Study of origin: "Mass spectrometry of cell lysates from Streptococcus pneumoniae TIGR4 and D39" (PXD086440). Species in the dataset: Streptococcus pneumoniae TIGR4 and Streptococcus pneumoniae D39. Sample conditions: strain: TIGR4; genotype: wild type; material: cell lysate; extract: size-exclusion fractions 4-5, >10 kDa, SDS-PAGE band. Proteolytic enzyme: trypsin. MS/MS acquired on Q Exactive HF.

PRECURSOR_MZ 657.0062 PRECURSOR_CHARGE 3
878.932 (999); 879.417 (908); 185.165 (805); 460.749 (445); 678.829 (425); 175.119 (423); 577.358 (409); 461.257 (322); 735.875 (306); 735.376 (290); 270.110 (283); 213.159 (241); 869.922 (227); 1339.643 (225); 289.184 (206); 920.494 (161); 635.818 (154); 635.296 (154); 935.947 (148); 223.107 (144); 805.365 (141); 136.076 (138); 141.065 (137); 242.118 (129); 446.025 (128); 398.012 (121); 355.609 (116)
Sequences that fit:
1. VLGTELSYADVEDVFRR 0.90
PTMs: none
Calculated mass: 1967.9953 Da
Cleavages seen: 6 of 16
From protein: Phenylalanine--tRNA ligase beta subunit (pheT, Q97S34)
Ions assigned:
878.932 → y(15)++
185.165 → a(2)
460.749 → y(7)++
678.829 → y(11)++
175.119 → y(1)
577.358 → y(4)
461.257 → y(3)-NH3
735.875 → y(12)++ isotope
735.376 → y(12)++
213.159 → b(2)
869.922 → y(15)-H2O++
1339.643 → y(11)-NH3
289.184 → y(4)++
920.494 → y(7)
136.076 → Y immonium